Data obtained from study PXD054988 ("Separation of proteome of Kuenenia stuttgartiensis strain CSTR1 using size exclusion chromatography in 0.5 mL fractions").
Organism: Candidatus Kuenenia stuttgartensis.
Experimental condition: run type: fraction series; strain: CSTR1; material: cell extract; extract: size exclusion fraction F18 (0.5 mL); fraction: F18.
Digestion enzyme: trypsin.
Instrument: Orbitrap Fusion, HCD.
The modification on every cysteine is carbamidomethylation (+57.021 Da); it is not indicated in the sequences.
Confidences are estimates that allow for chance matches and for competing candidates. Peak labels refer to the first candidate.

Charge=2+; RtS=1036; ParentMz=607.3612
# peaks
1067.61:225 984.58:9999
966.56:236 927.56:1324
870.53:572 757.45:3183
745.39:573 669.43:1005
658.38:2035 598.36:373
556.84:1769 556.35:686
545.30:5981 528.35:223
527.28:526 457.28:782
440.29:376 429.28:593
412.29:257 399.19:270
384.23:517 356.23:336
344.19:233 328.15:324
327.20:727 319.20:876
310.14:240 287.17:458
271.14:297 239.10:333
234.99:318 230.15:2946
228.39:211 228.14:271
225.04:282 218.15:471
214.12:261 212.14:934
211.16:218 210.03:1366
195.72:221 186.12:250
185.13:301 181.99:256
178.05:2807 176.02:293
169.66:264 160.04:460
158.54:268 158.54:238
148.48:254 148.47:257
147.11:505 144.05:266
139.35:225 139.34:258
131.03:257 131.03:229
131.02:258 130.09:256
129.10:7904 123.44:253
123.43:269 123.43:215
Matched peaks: 129.10 y1-H2O, 130.09 y1-NH3, 147.11 y1, 186.12 internal-KG, 212.14 b2-H2O, 218.15 y2, 228.14 internal-GGI, 230.15 b2, 287.17 b3, 310.14 internal-PET-H2O, 319.20 y3, 327.20 internal-GGIV, 328.15 internal-PET, 344.19 b4, 356.23 internal-KGGI, 399.19 internal-PETA, 429.28 a5, 457.28 b5, 527.28 y5-H2O, 528.35 a6, 545.30 y5, 556.35 b6, 556.84 y11²⁺, 598.36 prec-H2O²⁺, 658.38 y6, 669.43 b7, 757.45 y7, 870.53 y8, 927.56 y9, 966.56 y10-H2O, 984.58 y10, 1067.61 b11
Putative IDs:
* TKGGIVLPETAK: 0.99
Mods: none
Elemental formula: C54H96N14O17
Theoretical neutral mass: 1212.7078 Da
Mass error: +0.0 ppm
Backbone bonds with an ion: 10 of 11
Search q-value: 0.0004
Source protein: Co-chaperonin GroES (groES, Q1PY42)
Location: 22-33
Residues whose order the peaks leave open: P8-E9